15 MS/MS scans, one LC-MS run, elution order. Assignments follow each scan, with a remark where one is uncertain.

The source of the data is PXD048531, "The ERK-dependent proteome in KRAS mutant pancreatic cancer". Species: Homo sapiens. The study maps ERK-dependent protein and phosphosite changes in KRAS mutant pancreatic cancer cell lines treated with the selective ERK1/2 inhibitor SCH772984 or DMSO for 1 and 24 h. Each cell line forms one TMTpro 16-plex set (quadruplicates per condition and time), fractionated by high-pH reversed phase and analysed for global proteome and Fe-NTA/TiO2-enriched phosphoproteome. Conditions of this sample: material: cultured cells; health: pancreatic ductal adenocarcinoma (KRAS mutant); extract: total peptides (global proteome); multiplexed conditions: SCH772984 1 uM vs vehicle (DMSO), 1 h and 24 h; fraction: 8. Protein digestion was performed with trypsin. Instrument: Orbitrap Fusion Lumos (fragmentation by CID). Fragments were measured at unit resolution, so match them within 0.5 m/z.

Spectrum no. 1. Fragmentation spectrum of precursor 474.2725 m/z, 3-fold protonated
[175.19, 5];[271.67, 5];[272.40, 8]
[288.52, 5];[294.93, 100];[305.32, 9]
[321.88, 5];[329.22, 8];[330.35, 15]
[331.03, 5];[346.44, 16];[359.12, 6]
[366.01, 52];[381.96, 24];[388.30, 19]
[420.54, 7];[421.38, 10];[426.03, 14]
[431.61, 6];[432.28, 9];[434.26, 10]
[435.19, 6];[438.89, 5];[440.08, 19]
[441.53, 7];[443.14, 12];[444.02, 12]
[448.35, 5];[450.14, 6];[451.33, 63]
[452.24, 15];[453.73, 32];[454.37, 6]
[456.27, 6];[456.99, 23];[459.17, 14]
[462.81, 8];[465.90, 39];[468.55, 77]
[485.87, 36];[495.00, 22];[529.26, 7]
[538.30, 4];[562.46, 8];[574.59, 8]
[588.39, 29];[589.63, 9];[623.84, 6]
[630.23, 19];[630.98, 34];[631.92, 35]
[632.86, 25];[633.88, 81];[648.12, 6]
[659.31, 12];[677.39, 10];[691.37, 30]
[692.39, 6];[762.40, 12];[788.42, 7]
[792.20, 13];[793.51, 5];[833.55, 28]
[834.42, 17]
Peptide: [TMTpro]-EQEAAHK[TMTpro]
Posterior probability: 98%
Bond coverage: 6 of 6
Fragment assignments: 294.93: y2^2, 468.55: precursor-18^3, 451.33: y1, 366.01: y4^2, 485.87: b6^2, 691.37: b3, 588.39: y2, 833.55: b5, 381.96: b4^2, 834.42: b5 isotope, 452.24: y1 isotope, 330.35: y3^2 or y6^3, 762.40: b4, 659.31: y3, 421.38: y5-18^2, 434.26: b1, 562.46: b2, 692.39: b3 isotope

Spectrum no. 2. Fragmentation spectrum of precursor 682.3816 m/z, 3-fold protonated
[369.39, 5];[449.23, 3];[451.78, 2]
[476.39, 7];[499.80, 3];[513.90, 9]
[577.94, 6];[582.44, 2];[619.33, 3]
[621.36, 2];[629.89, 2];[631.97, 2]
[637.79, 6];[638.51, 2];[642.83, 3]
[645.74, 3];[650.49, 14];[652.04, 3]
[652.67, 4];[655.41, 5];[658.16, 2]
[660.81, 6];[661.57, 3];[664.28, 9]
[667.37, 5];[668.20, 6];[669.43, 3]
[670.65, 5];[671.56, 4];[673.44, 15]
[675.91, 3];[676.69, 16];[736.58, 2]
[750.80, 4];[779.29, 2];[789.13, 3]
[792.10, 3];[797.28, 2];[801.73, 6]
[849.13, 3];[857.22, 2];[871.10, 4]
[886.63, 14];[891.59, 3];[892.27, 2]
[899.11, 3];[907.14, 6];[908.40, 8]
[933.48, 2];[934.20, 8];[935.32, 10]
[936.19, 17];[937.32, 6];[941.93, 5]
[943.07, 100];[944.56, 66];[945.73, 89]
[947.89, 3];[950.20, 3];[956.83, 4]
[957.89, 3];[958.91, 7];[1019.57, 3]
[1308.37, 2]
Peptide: [TMTpro]-K[TMTpro]C[Carbamidomethyl]EQSTSATLGVR
Posterior probability: 90%
Bond coverage: 4 of 12
Fragment assignments: 936.19: b12^2, 676.69: precursor-18^3, 886.63: b11^2, 513.90: b3^2, 891.59: y9, 1019.57: y10

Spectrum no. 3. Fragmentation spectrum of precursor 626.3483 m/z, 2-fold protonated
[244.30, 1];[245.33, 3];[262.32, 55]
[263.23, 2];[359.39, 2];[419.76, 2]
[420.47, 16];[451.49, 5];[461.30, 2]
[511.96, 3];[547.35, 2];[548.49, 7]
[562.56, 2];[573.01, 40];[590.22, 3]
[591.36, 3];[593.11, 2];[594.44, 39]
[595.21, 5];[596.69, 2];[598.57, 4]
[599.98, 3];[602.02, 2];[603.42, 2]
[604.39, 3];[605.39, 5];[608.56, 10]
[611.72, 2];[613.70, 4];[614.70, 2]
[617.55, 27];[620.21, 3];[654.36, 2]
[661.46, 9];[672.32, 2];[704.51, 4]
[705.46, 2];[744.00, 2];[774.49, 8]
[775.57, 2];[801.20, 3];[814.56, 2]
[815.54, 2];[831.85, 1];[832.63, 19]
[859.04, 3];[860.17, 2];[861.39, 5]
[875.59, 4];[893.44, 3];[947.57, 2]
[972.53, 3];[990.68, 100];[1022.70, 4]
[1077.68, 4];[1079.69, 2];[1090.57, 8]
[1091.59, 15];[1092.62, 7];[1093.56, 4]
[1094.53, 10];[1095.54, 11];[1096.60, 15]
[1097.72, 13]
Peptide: [TMTpro]-DQILTDSR
Posterior probability: 99%
Bond coverage: 7 of 7
Fragment assignments: 990.68: b6, 262.32: y2, 617.55: precursor-18^2, 832.63: y7, 420.47: b1, 661.46: b3, 774.49: b4, 548.49: b2, 704.51: y6, 875.59: b5, 1077.68: b7, 591.36: y5, 245.33: y2-17, 815.54: y7-17, 705.46: y6 isotope, 359.39: y3-18, 775.57: b4 isotope, 814.56: y7-18

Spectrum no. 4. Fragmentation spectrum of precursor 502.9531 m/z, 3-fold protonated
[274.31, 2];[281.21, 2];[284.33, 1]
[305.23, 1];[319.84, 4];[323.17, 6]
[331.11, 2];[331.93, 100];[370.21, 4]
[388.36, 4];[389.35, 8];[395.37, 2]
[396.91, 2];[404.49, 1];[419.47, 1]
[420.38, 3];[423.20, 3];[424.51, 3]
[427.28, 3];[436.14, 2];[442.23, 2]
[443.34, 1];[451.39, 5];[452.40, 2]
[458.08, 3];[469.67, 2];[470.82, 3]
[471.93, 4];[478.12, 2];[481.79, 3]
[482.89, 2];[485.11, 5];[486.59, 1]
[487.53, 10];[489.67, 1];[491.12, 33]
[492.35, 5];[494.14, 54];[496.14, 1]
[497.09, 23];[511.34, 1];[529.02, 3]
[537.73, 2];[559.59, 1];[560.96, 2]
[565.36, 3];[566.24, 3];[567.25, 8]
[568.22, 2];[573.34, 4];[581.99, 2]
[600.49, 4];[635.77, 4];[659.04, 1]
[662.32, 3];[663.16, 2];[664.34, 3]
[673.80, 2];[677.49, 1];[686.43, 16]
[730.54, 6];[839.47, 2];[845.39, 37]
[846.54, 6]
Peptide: [TMTpro]-VYYDPNK[TMTpro]
Posterior probability: 99%
Bond coverage: 5 of 6
Fragment assignments: 331.93: y3^2, 845.39: b4, 497.09: precursor-18^3, 567.25: b2, 389.35: y4^2, 846.54: b4 isotope, 730.54: b3, 451.39: y1, 565.36: y2, 662.32: y3, 470.82: y5^2, 423.20: b4^2, 452.40: y1 isotope, 568.22: b2 isotope

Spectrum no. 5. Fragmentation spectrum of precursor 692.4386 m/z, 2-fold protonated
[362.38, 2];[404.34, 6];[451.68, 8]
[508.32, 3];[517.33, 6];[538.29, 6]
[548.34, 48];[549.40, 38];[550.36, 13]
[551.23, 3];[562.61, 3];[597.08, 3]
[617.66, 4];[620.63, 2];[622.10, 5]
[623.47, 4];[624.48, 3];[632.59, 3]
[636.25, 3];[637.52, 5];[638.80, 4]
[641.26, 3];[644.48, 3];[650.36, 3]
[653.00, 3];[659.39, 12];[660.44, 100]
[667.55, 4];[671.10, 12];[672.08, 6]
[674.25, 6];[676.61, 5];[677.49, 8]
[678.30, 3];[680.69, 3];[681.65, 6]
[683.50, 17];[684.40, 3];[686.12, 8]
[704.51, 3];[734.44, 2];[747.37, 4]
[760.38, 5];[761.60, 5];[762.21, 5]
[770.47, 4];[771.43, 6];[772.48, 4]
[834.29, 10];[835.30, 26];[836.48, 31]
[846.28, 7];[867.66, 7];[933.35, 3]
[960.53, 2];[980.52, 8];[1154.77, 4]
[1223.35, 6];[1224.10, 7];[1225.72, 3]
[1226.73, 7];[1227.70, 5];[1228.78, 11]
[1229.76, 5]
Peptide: [TMTpro]-VLTEVSK[TMTpro]
Posterior probability: 70%
Not ruled out: [TMTpro]-VITEVSK[TMTpro] (15%)
I/L variants: identical fragment masses.
Fragment assignments under the best match: 683.50: precursor-18^2, 980.52: y6, 404.34: b1, 538.29: y2, 517.33: b2, 637.52: y3, 747.37: b4

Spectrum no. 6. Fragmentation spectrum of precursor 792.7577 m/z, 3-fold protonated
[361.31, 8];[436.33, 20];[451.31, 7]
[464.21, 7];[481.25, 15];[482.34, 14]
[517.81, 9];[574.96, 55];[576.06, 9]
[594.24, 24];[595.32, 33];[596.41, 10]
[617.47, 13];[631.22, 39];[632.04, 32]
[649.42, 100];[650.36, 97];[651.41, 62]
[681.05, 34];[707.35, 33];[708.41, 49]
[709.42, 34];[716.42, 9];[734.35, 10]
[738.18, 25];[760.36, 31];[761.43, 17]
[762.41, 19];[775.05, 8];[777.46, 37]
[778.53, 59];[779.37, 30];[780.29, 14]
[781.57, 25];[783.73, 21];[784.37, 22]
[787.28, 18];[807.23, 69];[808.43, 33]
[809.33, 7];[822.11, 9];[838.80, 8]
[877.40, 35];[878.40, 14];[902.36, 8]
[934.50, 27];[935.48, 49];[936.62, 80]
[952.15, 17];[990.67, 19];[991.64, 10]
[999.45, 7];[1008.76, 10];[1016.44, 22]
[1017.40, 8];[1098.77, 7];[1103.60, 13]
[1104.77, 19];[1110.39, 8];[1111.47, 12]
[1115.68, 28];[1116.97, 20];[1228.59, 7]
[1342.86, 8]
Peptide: [TMTpro]-GATLSHYNIVNNSNILGER
Posterior probability: 99%
Bond coverage: 10 of 18
Fragment assignments: 574.96: b8^2, 631.22: b9^2, 681.05: b10^2, 1115.68: y10, 738.18: b11^2, 1016.44: y9, 436.33: b6^2, 952.15: b15^2, 734.35: b5, 1008.76: b16^2, 517.81: b7^2, 822.11: y14^2, 716.42: b5-18, 838.80: b13^2, 1342.86: y12 or b10-18, 1017.40: y9 isotope, 361.31: y3, 902.36: y8, 1228.59: y11

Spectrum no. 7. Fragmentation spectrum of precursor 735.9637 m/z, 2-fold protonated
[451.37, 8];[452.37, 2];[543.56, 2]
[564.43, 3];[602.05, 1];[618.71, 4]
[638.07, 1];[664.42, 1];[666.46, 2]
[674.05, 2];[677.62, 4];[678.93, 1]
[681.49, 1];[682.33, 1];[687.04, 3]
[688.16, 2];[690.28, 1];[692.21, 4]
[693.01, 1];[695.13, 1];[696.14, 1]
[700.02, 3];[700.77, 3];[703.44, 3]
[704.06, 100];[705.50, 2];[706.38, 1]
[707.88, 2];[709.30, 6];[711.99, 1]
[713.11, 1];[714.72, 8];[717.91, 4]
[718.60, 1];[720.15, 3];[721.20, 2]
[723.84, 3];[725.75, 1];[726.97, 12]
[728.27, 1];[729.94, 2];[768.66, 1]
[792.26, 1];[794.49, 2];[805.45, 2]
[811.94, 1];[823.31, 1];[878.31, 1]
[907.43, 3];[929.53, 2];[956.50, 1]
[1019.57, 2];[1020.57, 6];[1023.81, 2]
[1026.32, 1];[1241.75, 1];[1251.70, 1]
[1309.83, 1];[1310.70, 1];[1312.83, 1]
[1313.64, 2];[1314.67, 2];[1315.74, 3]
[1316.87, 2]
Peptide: [TMTpro]-M[Oxidation]TLQLIK[TMTpro]
Posterior probability: 65%
Not ruled out: [TMTpro]-M[Oxidation]TQLILK[TMTpro] (20%)
The evidence is split between these peptides.
Fragment assignments under the best match: 726.97: precursor-18^2, 451.37: y1, 1020.57: b6, 677.62: y3, 907.43: b5, 564.43: y2, 1019.57: y6, 794.49: b4, 805.45: y4

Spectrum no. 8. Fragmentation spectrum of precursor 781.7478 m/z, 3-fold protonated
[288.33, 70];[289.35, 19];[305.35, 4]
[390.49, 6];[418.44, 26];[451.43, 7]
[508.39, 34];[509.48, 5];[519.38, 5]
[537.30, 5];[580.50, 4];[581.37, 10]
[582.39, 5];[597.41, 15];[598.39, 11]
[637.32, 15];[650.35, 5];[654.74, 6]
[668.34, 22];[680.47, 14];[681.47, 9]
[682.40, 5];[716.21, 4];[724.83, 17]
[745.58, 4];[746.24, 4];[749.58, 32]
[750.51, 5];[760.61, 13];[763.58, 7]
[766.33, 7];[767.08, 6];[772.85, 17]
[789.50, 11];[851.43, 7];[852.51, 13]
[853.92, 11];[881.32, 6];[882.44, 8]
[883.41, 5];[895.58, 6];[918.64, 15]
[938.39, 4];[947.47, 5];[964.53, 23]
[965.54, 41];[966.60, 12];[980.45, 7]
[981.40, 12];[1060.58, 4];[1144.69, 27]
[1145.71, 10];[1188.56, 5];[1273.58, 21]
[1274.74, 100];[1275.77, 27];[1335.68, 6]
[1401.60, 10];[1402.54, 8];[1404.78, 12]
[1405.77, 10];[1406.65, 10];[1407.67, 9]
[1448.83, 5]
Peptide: [TMTpro]-LQDVGNEQFLEEEGK[TMTpro]
Posterior probability: 90%
Bond coverage: 10 of 14
Fragment assignments: 508.39: y2, 749.58: y4-17, 418.44: b1, 668.34: b9^2, 724.83: b10^2, 637.32: y3, 918.64: b13^2, 760.61: b4, 853.92: b12^2, 789.50: b11^2 or a5, 451.43: y1, 766.33: y4, 390.49: a1, 895.58: y5, 1335.68: b9, 509.48: y2 isotope, 750.51: y4-17 isotope, 1448.83: b10, 1188.56: b8, 1060.58: b7, 716.21: b10-18^2

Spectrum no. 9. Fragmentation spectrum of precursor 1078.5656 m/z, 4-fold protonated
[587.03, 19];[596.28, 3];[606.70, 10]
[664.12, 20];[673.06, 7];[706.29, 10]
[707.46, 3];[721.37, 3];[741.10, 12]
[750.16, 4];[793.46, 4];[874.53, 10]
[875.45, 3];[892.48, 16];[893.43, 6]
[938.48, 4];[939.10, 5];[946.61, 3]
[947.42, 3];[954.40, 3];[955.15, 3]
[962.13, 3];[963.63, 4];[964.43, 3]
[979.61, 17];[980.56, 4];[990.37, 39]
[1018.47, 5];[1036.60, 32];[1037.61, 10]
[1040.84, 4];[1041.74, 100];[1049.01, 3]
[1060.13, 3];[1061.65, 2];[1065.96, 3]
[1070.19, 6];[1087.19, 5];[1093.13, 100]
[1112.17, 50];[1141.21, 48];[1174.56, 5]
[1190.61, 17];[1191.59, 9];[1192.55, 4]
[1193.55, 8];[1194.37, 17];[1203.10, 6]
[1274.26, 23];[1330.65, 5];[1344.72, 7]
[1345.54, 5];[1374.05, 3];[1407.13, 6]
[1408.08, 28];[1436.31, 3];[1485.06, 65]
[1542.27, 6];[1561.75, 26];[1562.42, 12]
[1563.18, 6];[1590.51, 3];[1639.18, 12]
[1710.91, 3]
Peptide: [TMTpro]-SQSVSVSGPGPGPGPGLC[Carbamidomethyl]PGPNVLLNQQNPPAPQPQHLAR
Posterior probability: 90%
Bond coverage: 11 of 39
Fragment assignments: 1485.06: b28-18^2, 1036.60: b8, 1561.75: y30^2, 1190.61: b10, 979.61: b7, 892.48: b6, 874.53: b6-18, 606.70: y11^2, 706.29: b4, 1037.61: b8 isotope, 1191.59: b10 isotope, 1193.55: y22^2 or y11-18, 1344.72: b12, 893.43: b6 isotope, 1407.13: y26^2, 1018.47: b8-18, 1345.54: b12 isotope, 980.56: b7 isotope, 793.46: b5, 721.37: y6, 707.46: b4 isotope, 946.61: y8

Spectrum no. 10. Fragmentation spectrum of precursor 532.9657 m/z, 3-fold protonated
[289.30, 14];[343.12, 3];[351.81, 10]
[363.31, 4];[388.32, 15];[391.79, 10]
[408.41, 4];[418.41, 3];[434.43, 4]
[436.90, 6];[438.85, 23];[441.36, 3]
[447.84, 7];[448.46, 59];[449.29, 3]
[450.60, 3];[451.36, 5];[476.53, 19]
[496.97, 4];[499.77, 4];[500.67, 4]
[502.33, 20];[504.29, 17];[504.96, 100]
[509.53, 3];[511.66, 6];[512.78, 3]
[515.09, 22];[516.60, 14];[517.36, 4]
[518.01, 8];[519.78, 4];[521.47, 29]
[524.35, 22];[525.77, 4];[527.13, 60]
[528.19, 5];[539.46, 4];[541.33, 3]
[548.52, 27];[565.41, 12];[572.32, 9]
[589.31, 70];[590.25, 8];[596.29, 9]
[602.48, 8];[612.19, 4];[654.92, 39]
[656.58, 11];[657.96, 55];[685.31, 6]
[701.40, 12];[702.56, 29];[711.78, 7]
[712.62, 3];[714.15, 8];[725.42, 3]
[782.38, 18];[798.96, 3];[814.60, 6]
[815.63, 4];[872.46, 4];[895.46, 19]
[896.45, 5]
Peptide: [TMTpro]-FC[Carbamidomethyl]LGLLSNVNR
Posterior probability: 99%
Bond coverage: 7 of 10
Fragment assignments: 504.96: b6^2, 589.31: y5, 527.13: precursor-18^3, 448.46: b5^2, 654.92: b9^2, 702.56: y6, 548.52: b7^2, 502.33: y4, 895.46: b5, 782.38: b4, 388.32: y3, 289.30: y2, 351.81: y6^2, 572.32: y5-17, 590.25: y5 isotope, 436.90: y8^2, 896.45: b5 isotope, 872.46: y8, 408.41: y7^2, 725.42: b3

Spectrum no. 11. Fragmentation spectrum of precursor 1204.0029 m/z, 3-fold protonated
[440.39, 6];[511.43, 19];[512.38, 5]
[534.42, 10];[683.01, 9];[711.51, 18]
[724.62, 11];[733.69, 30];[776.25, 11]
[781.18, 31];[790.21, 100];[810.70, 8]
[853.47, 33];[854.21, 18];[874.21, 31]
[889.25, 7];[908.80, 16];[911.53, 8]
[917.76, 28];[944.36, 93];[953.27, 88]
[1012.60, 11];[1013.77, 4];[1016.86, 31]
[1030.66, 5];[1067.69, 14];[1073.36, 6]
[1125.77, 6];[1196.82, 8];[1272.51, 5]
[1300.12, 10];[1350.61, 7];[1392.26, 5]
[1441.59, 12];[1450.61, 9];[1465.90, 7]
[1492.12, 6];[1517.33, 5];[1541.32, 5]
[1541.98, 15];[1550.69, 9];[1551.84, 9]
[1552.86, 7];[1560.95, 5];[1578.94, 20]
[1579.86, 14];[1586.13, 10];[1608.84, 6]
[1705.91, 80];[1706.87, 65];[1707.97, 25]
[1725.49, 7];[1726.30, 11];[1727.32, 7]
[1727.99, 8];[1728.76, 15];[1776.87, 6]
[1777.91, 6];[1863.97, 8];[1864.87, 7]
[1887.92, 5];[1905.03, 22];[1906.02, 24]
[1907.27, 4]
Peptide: [TMTpro]-GSEGK[TMTpro]PSLTLPASAPGPEEALTTVTVAPAPR
Posterior probability: 99%
Bond coverage: 18 of 30
Fragment assignments: 790.21: b10^2, 953.27: b14^2, 1705.91: y17, 1706.87: y17 isotope, 853.47: y17^2, 1016.86: y21^2, 874.21: b12^2, 733.69: b9^2, 917.76: b13^2, 1906.02: b14 isotope, 1905.03: b14, 1578.94: b10, 511.43: y5, 711.51: y7, 1067.69: b5, 1579.86: b10 isotope, 1441.59: b24-18^2, 724.62: b9-18^2, 776.25: y15^2, 1012.60: y10, 1586.13: b27^2, 534.42: b5^2, 1300.12: b21^2, 683.01: b8^2, 1550.69: b26^2, 1450.61: b24^2, 1196.82: y12, 911.53: y9, 1863.97: y19, 810.70: y8, 1864.87: y19 isotope, 889.25: y18^2, 1465.90: b9, 1350.61: b22^2, 1777.91: y18 isotope, 1125.77: y11, 440.39: y4, 1073.36: y22^2, 1608.84: y16, 1776.87: y18, 1541.32: b26-18^2, 512.38: y5 isotope, 1560.95: b10-18, 1517.33: y28^2, 1272.51: y26^2, 1013.77: y10 isotope

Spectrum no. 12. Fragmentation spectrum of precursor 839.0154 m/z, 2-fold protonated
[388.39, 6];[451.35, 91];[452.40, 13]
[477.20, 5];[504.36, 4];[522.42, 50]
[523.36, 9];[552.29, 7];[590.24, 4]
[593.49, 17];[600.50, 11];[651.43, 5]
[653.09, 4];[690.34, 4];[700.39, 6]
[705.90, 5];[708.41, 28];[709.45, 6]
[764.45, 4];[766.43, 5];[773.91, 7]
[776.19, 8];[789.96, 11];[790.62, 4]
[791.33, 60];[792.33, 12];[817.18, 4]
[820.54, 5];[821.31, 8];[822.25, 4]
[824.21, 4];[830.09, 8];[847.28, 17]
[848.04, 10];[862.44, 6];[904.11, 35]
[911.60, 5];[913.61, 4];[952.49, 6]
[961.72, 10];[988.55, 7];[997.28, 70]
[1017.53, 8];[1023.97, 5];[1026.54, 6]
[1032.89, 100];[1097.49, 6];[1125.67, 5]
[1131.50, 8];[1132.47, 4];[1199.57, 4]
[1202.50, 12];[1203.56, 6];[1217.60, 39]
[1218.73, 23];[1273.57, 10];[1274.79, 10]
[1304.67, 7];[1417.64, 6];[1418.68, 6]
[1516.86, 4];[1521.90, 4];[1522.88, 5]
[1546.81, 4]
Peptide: [TMTpro]-QSFVFIVTK[TMTpro]
Posterior probability: 90%
Bond coverage: 5 of 8
Fragment assignments: 451.35: y1, 452.40: y1 isotope, 830.09: precursor-18^2, 552.29: y2, 1026.54: b6, 651.43: y3, 911.60: y5, 1125.67: b7, 766.43: b4, 913.61: b5, 764.45: y4

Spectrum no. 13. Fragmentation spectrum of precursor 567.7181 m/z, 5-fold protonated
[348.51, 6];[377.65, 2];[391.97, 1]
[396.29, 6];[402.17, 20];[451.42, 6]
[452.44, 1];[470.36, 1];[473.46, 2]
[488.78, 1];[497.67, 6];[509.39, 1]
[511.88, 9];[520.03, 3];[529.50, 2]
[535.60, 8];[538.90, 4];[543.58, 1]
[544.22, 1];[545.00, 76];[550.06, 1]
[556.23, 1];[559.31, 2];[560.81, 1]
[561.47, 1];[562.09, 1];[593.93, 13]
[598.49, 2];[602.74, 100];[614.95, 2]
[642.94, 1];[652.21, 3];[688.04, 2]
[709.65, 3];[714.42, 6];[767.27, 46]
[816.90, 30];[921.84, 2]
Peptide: [TMTpro]-GLHVVEVTYDDVPIPNSPFK[TMTpro]
Posterior probability: 99%
Bond coverage: 4 of 19
Fragment assignments: 602.74: y8^2, 767.27: y11^2 or b11^2, 816.90: b12^2, 451.42: y1, 348.51: y3^2, 520.03: b7^2, 452.44: y1 isotope

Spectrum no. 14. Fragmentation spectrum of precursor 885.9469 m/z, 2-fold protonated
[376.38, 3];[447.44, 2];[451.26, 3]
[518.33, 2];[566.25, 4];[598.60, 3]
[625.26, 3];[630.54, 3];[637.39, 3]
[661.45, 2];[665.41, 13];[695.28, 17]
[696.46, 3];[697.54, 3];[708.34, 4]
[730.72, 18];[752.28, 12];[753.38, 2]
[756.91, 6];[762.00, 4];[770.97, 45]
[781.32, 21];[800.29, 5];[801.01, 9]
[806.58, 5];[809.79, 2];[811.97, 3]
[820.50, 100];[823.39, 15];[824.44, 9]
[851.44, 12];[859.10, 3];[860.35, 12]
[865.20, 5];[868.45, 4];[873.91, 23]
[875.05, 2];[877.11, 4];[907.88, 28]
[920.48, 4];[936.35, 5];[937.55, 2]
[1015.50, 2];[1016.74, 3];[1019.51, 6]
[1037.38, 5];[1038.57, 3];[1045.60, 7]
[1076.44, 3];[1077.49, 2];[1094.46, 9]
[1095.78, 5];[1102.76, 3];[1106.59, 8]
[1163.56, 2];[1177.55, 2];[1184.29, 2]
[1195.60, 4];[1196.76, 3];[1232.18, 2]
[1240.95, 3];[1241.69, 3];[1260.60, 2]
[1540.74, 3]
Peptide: [TMTpro]-AAAFSPADQDDFVI
Posterior probability: 90%
Bond coverage: 8 of 13
Fragment assignments: 665.41: b4, 752.28: b5, 851.44: y7, 1106.59: y10, 1019.51: y9, 877.11: precursor-18^2, 920.48: b7, 1540.74: b12, 637.39: a4, 376.38: b1, 753.38: b5 isotope, 447.44: b2, 518.33: b3, 1260.60: b10-18, 1163.56: b9

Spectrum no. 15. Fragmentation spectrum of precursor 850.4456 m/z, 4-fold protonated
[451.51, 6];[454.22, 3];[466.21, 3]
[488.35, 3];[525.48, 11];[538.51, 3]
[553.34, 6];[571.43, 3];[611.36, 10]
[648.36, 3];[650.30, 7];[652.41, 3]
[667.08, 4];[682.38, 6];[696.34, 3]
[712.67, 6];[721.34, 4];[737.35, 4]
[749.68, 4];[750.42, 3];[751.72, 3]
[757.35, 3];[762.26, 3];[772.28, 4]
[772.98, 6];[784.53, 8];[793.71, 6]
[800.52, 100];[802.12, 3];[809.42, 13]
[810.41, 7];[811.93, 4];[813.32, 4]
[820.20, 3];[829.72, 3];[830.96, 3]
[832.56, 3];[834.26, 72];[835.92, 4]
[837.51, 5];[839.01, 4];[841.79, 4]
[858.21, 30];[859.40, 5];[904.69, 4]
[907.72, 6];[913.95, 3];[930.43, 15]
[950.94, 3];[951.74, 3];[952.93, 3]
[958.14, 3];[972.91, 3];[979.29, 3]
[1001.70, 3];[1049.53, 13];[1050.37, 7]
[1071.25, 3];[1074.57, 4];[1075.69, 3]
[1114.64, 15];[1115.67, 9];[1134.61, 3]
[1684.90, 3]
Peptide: [TMTpro]-YLSWFLPTEGSVPPPLSSSPGGTSPSPPPR
Posterior probability: 90%
Bond coverage: 9 of 29
Fragment assignments: 800.52: y17-18^2, 858.21: y18^2, 1114.64: b6, 809.42: y17^2, 1049.53: y11, 525.48: y11^2, 1115.67: b6 isotope, 1050.37: y11 isotope, 907.72: y19^2, 737.35: y7, 1001.70: b5, 1684.90: b12, 950.94: y20^2, 466.21: y4